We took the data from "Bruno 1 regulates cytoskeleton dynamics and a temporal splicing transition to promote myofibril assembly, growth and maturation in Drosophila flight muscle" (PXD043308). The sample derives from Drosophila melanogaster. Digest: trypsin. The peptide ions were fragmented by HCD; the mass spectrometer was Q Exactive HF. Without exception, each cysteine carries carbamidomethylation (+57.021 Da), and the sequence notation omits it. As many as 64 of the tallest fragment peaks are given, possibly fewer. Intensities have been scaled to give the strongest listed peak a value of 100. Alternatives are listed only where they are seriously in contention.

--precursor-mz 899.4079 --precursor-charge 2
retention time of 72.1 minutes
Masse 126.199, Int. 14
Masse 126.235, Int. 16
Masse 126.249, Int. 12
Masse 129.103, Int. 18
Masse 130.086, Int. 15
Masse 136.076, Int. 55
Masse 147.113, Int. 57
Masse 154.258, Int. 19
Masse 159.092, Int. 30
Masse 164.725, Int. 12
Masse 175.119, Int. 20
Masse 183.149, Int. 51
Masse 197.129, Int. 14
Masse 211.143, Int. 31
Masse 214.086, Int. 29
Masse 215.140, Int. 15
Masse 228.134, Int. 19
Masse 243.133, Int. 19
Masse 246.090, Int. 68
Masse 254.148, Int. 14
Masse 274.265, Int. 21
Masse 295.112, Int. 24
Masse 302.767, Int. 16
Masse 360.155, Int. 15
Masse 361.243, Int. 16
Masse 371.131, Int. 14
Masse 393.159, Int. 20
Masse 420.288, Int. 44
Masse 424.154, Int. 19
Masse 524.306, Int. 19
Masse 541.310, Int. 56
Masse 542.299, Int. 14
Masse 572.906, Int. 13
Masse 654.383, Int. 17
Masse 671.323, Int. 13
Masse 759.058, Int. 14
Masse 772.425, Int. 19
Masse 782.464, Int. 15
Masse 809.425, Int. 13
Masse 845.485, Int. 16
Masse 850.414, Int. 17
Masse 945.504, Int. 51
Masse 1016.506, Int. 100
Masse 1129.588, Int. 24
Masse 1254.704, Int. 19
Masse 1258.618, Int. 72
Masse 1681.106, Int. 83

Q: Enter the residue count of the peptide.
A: Residues: 14.

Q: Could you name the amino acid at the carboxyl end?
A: Lysine [K].

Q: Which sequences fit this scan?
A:
  MNFM(ox)EIDEFTYTLK (confidence 99%)

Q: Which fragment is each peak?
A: 1258.618 y10; 246.090 b2; 147.113 y1; 136.076 immonium Y; 1129.588 y9; 393.159 b3; 524.306 y4; 772.425 y6; 424.154 internal FM(ox)E; 129.103 y1-H2O; 361.243 y3; 130.086 y1-NH3